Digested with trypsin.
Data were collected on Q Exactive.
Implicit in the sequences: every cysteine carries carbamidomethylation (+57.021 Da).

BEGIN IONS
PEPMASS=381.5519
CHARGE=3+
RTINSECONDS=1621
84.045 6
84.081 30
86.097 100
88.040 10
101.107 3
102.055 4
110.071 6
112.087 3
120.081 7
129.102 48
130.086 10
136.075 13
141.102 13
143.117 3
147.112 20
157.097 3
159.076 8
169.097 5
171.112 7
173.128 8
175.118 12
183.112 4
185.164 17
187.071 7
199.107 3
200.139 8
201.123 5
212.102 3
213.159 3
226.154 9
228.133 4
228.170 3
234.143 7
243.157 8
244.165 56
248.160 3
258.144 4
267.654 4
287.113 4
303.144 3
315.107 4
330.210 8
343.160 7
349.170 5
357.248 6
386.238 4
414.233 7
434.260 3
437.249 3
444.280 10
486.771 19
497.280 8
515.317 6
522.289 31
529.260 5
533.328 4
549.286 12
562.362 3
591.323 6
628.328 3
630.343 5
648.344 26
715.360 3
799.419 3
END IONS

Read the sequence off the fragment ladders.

Precursor at m/z 381.5519 and 3+, hence neutral mass 1141.634 Da.

y-ion ladder, read starting at the C-terminus, from H2O plus a proton (19.018):
y1 147.112: +128.094 = K
y2 244.165: +97.053 = P
y3 357.248: +113.083 = L/I
y4 444.280: +87.032 = S
y5 515.317: +71.037 = A
y6 630.343: +115.026 = D
Remainder from the last y ion to MH+: 512.30 = residues left unassigned

b series, N-terminal residue first, counted from a proton (1.007):
b2 228.170: +227.163 = a gap consistent with K + V
b? 414.233: +186.063 = a gap consistent with W, or A + D, or E + G
b? 628.328: +214.095 = a gap consistent with D + V

Between the cleavages of b 414.233 and y 630.343, by the precursor mass: 99.07 = V

The steps fix (227.163 Da)(186.063 Da)VDASLPK, where a mass stands for residues that they leave open. Each L may be isoleucine.

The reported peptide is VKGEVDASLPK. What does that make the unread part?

VK weighs 227.163, for the gap of 227.163.
GE weighs 186.064, for the gap of 186.063.
Peptide mass: 1141.634 Da (calculated).

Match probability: 98%
Matched peaks: 84.045 [imm E-H2O] | 84.081 [imm K-NH3] | 86.097 [imm L/I] | 88.040 [imm D] | 101.107 [imm K] | 102.055 [imm E] | 129.102 [y1-H2O] | 130.086 [y1-NH3] | 147.112 [y1] | 199.107 [b4-NH3 2+] | 226.154 [y2-H2O] | 228.170 [b2] | 244.165 [y2] | 357.248 [y3] | 386.238 [a4] | 414.233 [b4] | 444.280 [y4] | 515.317 [y5] | 522.289 [y10 2+] | 628.328 [b6] | 630.343 [y6]